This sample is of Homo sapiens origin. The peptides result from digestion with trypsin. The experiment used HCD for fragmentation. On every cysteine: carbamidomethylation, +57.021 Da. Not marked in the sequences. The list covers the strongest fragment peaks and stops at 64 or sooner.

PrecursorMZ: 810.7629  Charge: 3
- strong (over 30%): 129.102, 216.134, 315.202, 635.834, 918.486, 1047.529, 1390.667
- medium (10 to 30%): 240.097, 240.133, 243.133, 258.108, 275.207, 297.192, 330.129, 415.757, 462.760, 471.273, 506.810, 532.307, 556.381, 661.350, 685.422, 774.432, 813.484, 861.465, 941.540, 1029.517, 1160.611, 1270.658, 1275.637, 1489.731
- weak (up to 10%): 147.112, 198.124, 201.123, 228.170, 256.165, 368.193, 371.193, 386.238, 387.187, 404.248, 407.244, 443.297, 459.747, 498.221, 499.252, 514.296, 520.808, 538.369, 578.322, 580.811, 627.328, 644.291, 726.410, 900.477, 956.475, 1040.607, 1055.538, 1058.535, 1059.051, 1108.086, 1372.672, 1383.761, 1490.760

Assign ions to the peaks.
147.112 → y1 +K
275.207 → y2 +K
404.248 → y3 +E
532.307 → y4 +Q
661.350 → y5 +E
774.432 → y6 +L
861.465 → y7 +S
918.486 → y8 +G
459.747 → y8(2+)
1047.529 → y9 +E
1160.611 → y10 +L
580.811 → y10(2+)
1275.637 → y11 +D
1390.667 → y12 +D
1489.731 → y13 +V
1058.535 → y18(2+)
216.134 → b2 +SK
315.202 → b3 +V
443.297 → b4 +K
556.381 → b5 +L
685.422 → b6 +E
813.484 → b7 +Q
407.244 → b7(2+)
941.540 → b8 +Q
471.273 → b8(2+)
1040.607 → b9 +V
520.808 → b9(2+)
578.322 → b10(2+) +D
1270.658 → b11 +D
635.834 → b11(2+)
129.102 → y1-H2O
386.238 → y3-H2O
514.296 → y4-H2O
900.477 → y8-H2O
1029.517 → y9-H2O
198.124 → b2-H2O
297.192 → b3-H2O
538.369 → b5-H2O
462.760 → b8-NH3(2+)
201.123 → internal SL
228.170 → internal KV
240.097 → internal EQ-H2O
243.133 → internal LE
258.108 → internal EQ
330.129 → internal VDD
371.193 → internal LEQ
387.187 → internal LEGS
499.252 → internal LEQQ

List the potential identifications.
SKVKLEQQVDDLEGSLEQEKK
P(correct): 99%

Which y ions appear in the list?
y1, y2, y3, y4, y5, y6, y7, y8, y9, y10, y11, y12, y13 and y18.

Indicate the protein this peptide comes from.
Myosin-6 (MYH6, P13533), residues 1025 to 1045.

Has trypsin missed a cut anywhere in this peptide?
3 missed, following K2, K4 and K20.